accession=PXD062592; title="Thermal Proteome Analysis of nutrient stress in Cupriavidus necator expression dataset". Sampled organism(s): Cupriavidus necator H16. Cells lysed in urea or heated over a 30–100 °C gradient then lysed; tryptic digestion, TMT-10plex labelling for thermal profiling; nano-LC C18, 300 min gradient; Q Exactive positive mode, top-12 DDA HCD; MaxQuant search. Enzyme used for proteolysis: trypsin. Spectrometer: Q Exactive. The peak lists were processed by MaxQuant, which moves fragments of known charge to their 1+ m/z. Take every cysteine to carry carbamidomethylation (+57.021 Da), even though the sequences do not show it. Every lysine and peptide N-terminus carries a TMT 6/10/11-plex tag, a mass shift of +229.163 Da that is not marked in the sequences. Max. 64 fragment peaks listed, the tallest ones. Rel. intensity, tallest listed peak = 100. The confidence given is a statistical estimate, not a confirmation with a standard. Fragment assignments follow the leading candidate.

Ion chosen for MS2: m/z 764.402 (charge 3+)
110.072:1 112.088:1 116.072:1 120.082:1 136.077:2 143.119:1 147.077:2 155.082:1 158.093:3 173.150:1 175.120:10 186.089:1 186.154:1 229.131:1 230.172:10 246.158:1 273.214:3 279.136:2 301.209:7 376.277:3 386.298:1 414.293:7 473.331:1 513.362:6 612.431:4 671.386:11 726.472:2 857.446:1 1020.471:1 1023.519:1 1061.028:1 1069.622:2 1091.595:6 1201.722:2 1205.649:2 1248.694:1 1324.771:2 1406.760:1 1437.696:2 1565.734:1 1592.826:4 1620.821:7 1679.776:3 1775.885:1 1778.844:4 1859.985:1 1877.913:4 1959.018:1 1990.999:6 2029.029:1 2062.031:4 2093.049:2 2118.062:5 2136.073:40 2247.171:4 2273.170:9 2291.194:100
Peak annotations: nothing assigned
First choice: unidentified